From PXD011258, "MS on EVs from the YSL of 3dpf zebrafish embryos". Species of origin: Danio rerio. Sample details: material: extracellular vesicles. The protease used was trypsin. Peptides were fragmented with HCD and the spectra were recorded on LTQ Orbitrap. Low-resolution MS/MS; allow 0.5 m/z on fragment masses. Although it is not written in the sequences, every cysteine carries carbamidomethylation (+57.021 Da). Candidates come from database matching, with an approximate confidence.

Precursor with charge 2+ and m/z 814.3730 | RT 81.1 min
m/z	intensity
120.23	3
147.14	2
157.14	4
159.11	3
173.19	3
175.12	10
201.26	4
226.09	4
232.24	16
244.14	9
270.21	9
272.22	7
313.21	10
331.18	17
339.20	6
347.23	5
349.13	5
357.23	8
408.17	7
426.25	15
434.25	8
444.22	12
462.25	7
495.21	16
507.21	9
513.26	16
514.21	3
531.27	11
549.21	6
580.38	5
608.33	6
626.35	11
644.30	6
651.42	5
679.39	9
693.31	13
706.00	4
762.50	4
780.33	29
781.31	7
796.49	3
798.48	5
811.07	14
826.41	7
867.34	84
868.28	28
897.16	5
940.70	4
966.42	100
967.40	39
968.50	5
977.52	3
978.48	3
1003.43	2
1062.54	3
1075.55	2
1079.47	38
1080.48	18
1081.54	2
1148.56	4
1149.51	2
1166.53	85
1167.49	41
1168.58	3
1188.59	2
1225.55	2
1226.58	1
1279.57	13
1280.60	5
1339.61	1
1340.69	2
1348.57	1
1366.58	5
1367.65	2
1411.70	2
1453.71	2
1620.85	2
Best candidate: SSSSLSIVSSWCDGR (confidence 99%)
Modifications: only the fixed ones
Error: +0.4 ppm
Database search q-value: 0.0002
Neutral mass: 1626.731 Da
Fragment ions: a2 = 147.14, imm. W = 159.11, b2 or y1 = 175.12, y2 = 232.24, b3-H2O = 244.14, b4-H2O = 331.18, y3 = 347.23, b4 = 349.13, b5-H2O = 444.22, b5 = 462.25, y4 = 507.21, b6-H2O = 531.27, b6 = 549.21, b7-H2O = 644.30, y5 = 693.31, y6 = 780.33, y6 isotope = 781.31, y7 = 867.34, y7 isotope = 868.28, y8 = 966.42, y8 isotope = 967.40, y9-NH3 = 1062.54, y9 = 1079.47, y9 isotope = 1080.48, y10-H2O = 1148.56, y10 = 1166.53, y10 isotope = 1167.49, y11 = 1279.57, y11 isotope = 1280.60, y12-H2O = 1348.57, y12 = 1366.58, y12 isotope = 1367.65